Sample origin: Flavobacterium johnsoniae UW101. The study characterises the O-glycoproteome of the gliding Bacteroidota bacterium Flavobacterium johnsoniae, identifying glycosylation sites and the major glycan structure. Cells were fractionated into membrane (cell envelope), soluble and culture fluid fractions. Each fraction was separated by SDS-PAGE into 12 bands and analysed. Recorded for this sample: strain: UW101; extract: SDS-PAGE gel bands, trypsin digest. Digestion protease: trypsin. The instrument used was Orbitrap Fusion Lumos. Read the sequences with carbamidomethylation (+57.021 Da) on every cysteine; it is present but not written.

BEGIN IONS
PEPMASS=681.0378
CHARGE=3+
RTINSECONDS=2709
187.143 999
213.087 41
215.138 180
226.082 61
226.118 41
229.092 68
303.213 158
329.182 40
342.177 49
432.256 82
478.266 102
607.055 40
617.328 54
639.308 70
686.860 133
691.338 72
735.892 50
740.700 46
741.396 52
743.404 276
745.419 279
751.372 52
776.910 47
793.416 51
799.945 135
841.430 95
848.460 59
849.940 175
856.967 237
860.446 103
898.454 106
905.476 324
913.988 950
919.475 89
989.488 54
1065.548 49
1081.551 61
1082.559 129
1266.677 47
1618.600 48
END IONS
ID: TINNLLNRIEDAIEREK, 0.99
Monoisotopic mass: 2040.0964 Da; Mass error: -2.3 ppm; Explained intensity: 70%; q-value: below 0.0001; Species: Flavobacterium johnsoniae; Measured neutral mass: 2040.092 Da; Order not shown by the fragments: T1-I2, N7-I9, A12-E14, R15-K17
Fragment ions: 187.143 (a2), 215.138 (b2), 229.092 (NN internal), 329.182 (b3), 342.177 (INN internal), 432.256 (y3), 686.860 (y11^2), 743.404 (y12^2), 745.419 (y6), 799.945 (y13^2), 848.460 (y14-17^2), 856.967 (y14^2), 860.446 (y7), 905.476 (y15-17^2), 913.988 (y15^2), 989.488 (y8)